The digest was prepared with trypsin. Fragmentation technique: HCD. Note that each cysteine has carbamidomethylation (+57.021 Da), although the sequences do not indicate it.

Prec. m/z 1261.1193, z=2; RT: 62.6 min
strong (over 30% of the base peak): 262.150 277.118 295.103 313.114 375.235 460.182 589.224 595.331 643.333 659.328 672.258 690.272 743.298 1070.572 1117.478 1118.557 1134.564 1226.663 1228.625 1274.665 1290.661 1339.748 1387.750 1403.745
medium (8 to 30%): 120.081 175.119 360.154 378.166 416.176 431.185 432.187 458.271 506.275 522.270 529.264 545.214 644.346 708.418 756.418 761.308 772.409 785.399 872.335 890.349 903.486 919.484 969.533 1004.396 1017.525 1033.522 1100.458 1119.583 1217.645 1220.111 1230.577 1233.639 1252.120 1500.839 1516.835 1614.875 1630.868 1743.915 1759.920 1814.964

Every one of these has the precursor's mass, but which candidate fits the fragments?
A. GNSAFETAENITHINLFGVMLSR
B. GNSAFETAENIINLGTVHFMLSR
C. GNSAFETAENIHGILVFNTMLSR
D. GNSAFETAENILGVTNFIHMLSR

Answer: D
Compare the matched b and y ions: 9 for A, 10 for B, 9 for C and 15 for D.

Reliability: 90%
Peak labels: 175.119 [y1] | 262.150 [y2] | 375.235 [y3] | 506.275 [y4] | 643.333 [y5] | 756.418 [y6] | 903.486 [y7] | 1017.525 [y8] | 1217.645 [y10] | 1274.665 [y11] | 1387.750 [y12] | 1500.839 [y13] | 1614.875 [y14] | 1743.915 [y15] | 1814.964 [y16] | 313.114 [b4-NH3] | 460.182 [b5-NH3] | 589.224 [b6-NH3] | 690.272 [b7-NH3] | 761.308 [b8-NH3] | 890.349 [b9-NH3] | 1004.396 [b10-NH3] | 1117.478 [b11-NH3] | 1252.120 [precursor-H2O 2+] | 277.118 [FE internal] | 360.154 [FET-H2O internal] | 378.166 [FET internal] | 416.176 [TAEN internal] | 120.081 [F immonium]